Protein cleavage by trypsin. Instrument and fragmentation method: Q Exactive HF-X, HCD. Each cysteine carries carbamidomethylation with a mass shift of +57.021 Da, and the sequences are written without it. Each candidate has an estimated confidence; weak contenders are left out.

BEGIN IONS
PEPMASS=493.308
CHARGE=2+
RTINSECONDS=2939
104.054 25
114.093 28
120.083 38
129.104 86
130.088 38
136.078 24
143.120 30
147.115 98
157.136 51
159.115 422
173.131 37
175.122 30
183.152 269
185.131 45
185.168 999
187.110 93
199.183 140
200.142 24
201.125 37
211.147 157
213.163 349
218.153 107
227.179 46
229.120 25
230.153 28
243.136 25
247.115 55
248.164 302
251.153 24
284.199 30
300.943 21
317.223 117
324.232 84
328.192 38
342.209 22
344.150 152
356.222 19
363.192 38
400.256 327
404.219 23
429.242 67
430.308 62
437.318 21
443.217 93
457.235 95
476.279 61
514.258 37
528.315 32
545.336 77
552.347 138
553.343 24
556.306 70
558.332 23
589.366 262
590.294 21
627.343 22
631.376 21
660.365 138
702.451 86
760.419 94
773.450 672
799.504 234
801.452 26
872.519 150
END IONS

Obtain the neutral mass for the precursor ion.
984.601 Da [(m/z − 1.00728) × 2].

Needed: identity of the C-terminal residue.
That is lysine (K).

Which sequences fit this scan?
{"IVLDDIVAK": "99%"}

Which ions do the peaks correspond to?
y1 (147.115); y2 (218.153); y3 (317.223); y4 (430.308); y5 (545.336); y6 (660.365); y7 (773.450); y8 (872.519); b2 (213.163); b5 (556.306); y1-H2O (129.104); y1-NH3 (130.088); y2-H2O (200.142); y2-NH3 (201.125); y5-NH3 (528.315); a2 (185.168); int(LD) (229.120); int(IVA) (284.199); int(VLD) (328.192); int(LDD) (344.150); int(VLDD) (443.217); int(LDDI) (457.235)

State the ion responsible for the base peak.
For m/z 185.168, the assignment is a2: the first 2 residues (IV), charge 1+, minus CO.

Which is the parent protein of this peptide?
Butanediol dehydrogenase (bdhA, A0A1D2L4Z9, Brochothrix thermosphacta), residues 319 to 327.

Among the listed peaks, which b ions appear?
b2 and b5.